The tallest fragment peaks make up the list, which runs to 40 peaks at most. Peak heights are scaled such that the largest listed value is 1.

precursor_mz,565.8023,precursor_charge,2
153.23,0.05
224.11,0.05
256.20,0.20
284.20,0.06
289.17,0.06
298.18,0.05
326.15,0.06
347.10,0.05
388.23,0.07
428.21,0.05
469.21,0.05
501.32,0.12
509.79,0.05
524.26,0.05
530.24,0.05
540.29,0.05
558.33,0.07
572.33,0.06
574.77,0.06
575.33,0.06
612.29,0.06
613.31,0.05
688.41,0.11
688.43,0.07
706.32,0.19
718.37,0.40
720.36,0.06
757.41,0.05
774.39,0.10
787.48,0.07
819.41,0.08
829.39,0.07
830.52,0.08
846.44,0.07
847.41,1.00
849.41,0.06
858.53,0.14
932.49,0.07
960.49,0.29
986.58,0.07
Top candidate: (cam)-LLEGC(cam)LVGGR (85%) / something else (15%)
Elemental formula: C47H83N15O15S; Calculated mass: 1129.5914 Da; Mass error: -1.2 ppm; Intensity explained: 53%; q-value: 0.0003; Protein match: NADH dehydrogenase [ubiquinone] flavoprotein 1, mitochondrial (NDUFV1, P49821); Residues whose order the peaks leave open: G4-C5, G8-R10
Fragment matches: 256.20 a2 | 284.20 b2 | 289.17 y3 | 388.23 y4 | 501.32 y5 | 612.29 b5-H2O | 718.37 y7 | 829.39 y8-H2O | 847.41 y8 | 960.49 y9

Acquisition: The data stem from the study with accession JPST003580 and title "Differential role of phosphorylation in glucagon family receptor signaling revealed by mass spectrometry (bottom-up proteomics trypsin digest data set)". The specimen is from Homo sapiens. Proteins were subjected to digestion with trypsin.